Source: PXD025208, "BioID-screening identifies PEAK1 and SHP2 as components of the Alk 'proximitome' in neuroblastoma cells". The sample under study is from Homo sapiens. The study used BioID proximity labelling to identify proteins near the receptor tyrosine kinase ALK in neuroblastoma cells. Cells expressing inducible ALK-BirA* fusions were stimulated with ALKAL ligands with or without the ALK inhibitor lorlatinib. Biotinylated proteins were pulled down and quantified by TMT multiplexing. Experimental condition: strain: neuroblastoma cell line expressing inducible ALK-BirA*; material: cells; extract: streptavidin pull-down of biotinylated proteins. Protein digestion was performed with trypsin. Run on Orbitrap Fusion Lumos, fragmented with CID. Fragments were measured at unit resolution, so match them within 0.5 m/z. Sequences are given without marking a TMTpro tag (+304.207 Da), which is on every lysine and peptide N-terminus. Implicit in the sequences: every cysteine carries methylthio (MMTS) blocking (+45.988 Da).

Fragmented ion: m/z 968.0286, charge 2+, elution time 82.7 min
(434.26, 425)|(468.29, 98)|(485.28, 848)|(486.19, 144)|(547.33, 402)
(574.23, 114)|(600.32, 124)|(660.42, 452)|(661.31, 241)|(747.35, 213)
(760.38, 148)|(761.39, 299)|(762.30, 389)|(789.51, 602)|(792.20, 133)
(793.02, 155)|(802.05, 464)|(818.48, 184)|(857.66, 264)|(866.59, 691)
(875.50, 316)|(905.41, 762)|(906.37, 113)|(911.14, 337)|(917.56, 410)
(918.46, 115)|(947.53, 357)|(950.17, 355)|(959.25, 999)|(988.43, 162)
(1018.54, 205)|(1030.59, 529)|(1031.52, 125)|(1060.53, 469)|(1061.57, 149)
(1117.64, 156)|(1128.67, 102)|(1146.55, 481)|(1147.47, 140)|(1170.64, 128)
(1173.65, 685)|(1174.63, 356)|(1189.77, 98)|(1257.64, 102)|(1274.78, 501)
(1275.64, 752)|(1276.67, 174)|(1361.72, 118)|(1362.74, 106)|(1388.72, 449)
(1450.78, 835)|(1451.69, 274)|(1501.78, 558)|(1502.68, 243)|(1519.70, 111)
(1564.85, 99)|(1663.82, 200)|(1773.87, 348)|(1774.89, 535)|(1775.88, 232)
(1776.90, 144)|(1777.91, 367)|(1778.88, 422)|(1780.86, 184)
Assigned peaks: 434.26 (b1); 468.29 (y4-17); 485.28 (y4); 486.19 (y4 13C); 547.33 (b2); 600.32 (y5); 660.42 (b3); 661.31 (b3 13C); 747.35 (y6); 761.39 (a4); 789.51 (b4); 818.48 (y7); 905.41 (y8); 906.37 (y8 13C); 917.56 (b5); 918.46 (b5 13C); 959.25 (precursor-18^2+); 1018.54 (y9); 1030.59 (b6); 1031.52 (b6 13C); 1117.64 (b7); 1128.67 (y10-18); 1146.55 (y10); 1147.47 (y10 13C); 1170.64 (b8-18); 1257.64 (y11-18); 1275.64 (y11); 1276.67 (y11 13C); 1388.72 (y12); 1450.78 (b10); 1451.69 (b10 13C); 1501.78 (y13); 1502.68 (y13 13C); 1564.85 (b11); 1663.82 (b12)
Candidate sequences:
* ELLEQISAFDNVPR (0.99)
Mods: only the fixed ones
Theoretical neutral mass: 1934.0434 Da
Precursor mass error: -0.4 ppm
Intensity explained: 58%
Backbone bonds with an ion: 12 of 13
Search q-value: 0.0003
Order not shown by the fragments: P13-R14